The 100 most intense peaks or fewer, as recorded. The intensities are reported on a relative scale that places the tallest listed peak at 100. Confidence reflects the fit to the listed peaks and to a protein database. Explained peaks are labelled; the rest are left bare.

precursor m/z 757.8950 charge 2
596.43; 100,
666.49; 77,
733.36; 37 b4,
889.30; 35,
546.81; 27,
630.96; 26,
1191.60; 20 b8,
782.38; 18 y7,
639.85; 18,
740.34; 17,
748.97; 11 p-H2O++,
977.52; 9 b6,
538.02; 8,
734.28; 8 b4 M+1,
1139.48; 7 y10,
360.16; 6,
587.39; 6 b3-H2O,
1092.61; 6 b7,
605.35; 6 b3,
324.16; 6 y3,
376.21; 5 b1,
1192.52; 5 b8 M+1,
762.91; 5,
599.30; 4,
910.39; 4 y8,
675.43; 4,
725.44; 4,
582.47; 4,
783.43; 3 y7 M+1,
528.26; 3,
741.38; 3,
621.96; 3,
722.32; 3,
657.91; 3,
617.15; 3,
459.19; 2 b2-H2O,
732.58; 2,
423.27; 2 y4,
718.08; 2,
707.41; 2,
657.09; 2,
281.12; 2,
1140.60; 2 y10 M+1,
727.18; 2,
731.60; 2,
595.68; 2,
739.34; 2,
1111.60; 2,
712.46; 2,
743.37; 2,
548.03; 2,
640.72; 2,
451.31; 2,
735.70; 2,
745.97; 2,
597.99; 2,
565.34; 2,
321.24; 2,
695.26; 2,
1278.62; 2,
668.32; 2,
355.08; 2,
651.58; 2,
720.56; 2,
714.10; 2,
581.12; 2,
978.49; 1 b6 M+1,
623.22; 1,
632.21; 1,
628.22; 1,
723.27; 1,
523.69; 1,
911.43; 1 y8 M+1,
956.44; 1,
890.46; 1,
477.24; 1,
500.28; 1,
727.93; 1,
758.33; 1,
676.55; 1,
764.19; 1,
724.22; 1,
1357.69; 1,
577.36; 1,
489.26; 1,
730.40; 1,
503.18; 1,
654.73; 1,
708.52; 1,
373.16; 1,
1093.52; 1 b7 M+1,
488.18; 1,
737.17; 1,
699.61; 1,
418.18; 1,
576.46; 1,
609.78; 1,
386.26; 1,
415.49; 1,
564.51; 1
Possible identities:
  [+304.2071]-ATQQPFDVSAF (99%)
Formula: C63[13C]7H104N14[15N]2O21; Matched intensity: 27%; Backbone bonds with an ion: 6 of 10; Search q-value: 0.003; Protein match: Cytochrome b-c1 complex subunit 2, mitochondrial (UQCRC2, P22695); Residues: 316-326; Organism: Homo sapiens

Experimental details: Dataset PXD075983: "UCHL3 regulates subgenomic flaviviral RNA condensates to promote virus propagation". Derived from Homo sapiens. The sample: strain: HEK293; material: streptavidin pulldown of cell lysate; extract: biotinylated proteins (BASU proximity labelling, streptavidin enrichment); mixed conditions: ZIKV sfRNA-BoxB or control RNA motif, Zika virus or mock infection. Digestion of the proteins employed trypsin. Mass spectrometer: Q Exactive HF. Fragmentation method: CID. Fragment m/z values are accurate only to about 0.5.